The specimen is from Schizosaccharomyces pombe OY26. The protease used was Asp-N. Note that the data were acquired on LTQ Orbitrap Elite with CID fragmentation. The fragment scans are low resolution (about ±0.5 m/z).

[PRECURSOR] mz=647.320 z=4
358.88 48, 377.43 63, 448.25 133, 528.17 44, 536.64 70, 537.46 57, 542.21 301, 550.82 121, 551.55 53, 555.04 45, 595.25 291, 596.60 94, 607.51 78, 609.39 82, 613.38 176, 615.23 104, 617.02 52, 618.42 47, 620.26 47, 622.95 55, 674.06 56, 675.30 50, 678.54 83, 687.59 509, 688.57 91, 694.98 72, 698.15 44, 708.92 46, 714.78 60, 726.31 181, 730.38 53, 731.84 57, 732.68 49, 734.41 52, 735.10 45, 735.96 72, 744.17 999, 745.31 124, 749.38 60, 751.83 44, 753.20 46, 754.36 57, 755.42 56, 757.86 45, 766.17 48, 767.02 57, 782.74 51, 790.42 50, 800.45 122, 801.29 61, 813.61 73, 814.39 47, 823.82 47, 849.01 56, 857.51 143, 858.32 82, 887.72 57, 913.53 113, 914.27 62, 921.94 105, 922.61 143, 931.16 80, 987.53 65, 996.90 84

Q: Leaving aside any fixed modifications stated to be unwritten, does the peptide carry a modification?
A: Yes, the following: carbamidomethylation on C2.

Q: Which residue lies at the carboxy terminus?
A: It is arginine (R).

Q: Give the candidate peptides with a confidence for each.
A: EC[Carbamidomethyl]RQGIENLLERFQSMFATTR (secure)

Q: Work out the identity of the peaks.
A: y4 (448.25) | y5 (595.25) | y6 (726.31) | y10^2 (622.95) | y11^2 (687.59) | y13^2 (800.45) | y14^2 (857.51) | b9^2 (550.82) | b15^2 (931.16) | b16^2 (996.90) | y11-18^2 (678.54) | y12^2 or b6 (744.17) | y15^2 or b15-18^2 (921.94)

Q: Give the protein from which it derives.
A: Protein transport protein sec24 (sec24, Q9UUI5), residues 417 to 437.

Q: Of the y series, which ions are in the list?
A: y4, y5, y6, y10, y11, y13 and y14.